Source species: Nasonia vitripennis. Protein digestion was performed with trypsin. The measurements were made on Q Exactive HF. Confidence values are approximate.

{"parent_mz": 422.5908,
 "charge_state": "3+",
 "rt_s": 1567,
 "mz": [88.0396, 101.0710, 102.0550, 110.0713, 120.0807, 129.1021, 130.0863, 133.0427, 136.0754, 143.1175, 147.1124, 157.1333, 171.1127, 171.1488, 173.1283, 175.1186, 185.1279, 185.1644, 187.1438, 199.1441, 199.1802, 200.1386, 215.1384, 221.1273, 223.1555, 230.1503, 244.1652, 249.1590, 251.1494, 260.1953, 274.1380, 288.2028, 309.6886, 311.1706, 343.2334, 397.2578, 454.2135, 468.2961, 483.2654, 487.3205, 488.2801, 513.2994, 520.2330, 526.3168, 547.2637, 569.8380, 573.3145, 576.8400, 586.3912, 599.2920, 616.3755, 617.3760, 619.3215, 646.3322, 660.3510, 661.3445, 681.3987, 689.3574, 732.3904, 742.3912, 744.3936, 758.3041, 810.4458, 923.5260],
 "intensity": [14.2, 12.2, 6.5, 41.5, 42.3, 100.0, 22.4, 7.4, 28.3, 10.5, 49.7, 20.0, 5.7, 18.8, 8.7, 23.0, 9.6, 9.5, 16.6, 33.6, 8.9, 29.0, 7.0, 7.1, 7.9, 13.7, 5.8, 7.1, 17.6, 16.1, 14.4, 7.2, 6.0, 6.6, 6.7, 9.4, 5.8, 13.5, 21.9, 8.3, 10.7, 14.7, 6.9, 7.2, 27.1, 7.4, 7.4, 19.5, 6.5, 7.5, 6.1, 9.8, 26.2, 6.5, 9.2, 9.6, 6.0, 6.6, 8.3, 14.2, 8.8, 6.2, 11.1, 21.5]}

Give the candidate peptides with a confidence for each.
- ITKIENVAHLK, 0.99

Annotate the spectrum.
102.0550 E immonium | 110.0713 H immonium | 129.1021 y1-H2O | 130.0863 y1-NH3 | 147.1124 y1 | 187.1438 a2 | 215.1384 b2 | 260.1953 y2 | 343.2334 b3 | 397.2578 y3 | 468.2961 y4 | 526.3168 y9^2 | 576.8400 y10^2 | 681.3987 y6 | 810.4458 y7 | 923.5260 y8

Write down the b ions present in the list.
b2 and b3.

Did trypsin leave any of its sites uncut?
It contains 1, located after K3.

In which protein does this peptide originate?
Dynein axonemal assembly factor 1 homolog (100117790, A0A7M7H1I1), residues 135 to 145.

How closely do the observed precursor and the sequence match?
The computed m/z is 422.5907; the error is therefore +0.2 ppm.